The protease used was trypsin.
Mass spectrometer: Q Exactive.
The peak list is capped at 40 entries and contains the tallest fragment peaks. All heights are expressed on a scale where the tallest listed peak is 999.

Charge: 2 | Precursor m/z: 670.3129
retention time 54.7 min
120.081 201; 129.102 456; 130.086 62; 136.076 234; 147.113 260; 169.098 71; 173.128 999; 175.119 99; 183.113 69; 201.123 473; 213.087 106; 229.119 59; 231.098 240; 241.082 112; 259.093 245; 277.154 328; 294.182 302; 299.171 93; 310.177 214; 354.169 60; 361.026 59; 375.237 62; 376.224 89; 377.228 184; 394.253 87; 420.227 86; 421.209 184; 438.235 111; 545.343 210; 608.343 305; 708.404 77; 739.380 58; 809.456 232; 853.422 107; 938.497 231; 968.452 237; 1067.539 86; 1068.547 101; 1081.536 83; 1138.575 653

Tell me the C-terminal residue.
Lysine, i.e. K.

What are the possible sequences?
EELDNMGIQYK, 99%

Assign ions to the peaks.
y1 147.11
y2 310.18
y3 438.24
y5 608.34
y6 739.38
y7 853.42
y8 968.45
y9 1081.54
b2 259.09
y1-H2O 129.10
y1-NH3 130.09
y3-H2O 420.23
y3-NH3 421.21
b2-H2O 241.08
b3-H2O 354.17
a2 231.10
int GIQ 299.17
Imm-Y 136.08
Further peaks fit a co-eluting peptide: TVAEETYGIVTR, charge 2, m/z 669.85; its peaks: y1 175.12, b2 201.12, y3 375.24, y5 545.34, y6 708.40, y7 809.46, y8 938.50, y9 1067.54, y10 1138.58